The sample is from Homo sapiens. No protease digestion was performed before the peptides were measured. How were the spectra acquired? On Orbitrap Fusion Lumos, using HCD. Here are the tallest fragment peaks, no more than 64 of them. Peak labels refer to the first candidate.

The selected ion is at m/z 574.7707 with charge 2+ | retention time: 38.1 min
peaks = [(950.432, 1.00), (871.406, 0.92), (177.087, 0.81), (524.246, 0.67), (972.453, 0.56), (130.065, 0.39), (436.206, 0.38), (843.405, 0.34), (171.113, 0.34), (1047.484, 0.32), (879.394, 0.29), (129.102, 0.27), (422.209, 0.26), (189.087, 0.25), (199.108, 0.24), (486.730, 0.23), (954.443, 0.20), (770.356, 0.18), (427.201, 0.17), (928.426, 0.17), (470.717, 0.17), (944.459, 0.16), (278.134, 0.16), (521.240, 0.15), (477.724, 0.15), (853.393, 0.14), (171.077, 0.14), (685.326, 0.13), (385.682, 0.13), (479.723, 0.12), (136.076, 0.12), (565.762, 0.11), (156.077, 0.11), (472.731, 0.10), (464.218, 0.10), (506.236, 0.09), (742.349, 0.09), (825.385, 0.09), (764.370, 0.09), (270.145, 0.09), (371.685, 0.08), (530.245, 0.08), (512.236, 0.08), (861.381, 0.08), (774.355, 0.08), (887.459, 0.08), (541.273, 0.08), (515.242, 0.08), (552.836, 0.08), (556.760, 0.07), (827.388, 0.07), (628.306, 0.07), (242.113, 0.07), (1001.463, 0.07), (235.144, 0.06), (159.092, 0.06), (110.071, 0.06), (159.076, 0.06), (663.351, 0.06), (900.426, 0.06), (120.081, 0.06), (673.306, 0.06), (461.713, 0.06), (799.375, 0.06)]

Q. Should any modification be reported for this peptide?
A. No modifications to list.

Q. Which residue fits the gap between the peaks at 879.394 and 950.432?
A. The peaks are 71.038 apart, matching alanine (A) with residue mass 71.037.

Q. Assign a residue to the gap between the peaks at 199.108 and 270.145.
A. Spacing 71.037 -> alanine (A), residue mass 71.037.

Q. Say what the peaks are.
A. y2 177.087 | y3 278.134 | y4 464.218 | y5 521.240 | y7 764.370 | y8 879.394 | y9 950.432 | y10 1047.484 | y10^2 524.246 | b2 199.108 | b3 270.145 | b5 541.273 | b6 628.306 | b7 685.326 | b8 871.406 | b8^2 436.206 | b9 972.453 | b9^2 486.730 | b10^2 530.245 | y2-H2O 159.076 | y8-H2O 861.381 | y10-H2O^2 515.242 | b8-H2O 853.393 | b8-H2O^2 427.201 | b9-H2O 954.443 | b9-H2O^2 477.724 | a2 171.113 | a8 843.405 | a9 944.459 | precursor-H2O^2 565.762 | internal TS-H2O 171.077 | internal TS 189.087 | imm. W 159.092

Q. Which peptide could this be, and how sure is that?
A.
- TPADRSGWTSA [99%]

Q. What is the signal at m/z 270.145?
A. Peak m/z 270.145 -> b3: the first 3 residues (TPA), charge 1+.

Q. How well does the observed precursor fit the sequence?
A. +0.9 ppm, based on a calculated m/z of 574.7702.